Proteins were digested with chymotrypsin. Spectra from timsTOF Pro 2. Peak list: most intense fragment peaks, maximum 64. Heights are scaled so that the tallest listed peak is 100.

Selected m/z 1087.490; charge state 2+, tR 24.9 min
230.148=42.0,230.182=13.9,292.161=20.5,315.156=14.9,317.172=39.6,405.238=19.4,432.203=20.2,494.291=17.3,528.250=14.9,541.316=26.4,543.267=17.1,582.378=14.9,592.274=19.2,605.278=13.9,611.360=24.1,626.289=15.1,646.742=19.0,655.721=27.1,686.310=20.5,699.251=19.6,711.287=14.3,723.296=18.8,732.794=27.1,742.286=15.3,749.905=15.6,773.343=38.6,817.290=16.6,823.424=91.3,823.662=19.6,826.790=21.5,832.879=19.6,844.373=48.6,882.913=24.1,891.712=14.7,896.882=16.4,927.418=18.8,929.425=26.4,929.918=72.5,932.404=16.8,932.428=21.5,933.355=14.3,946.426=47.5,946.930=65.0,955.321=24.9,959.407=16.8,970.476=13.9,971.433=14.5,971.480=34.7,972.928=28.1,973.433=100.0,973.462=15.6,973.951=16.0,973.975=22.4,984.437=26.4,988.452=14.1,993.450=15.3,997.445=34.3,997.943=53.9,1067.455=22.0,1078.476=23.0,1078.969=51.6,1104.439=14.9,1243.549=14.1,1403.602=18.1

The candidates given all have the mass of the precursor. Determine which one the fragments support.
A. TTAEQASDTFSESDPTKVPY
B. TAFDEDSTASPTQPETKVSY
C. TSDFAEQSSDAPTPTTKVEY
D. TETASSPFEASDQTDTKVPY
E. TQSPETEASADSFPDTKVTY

Candidate E: TQSPETEASADSFPDTKVTY.

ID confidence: 0.99
Peak labels:
611.360	y5
626.289	b6-H2O
773.343	b7
823.424	y7
844.373	b8
896.882	b17++
929.425	y17++
946.426	b18++
946.930	b18++ M+1
970.476	y8
972.928	y18++
984.437	b10-H2O
988.452	b19-NH3++
1078.476	p-H2O++
1078.969	p-NH3++
1243.549	y11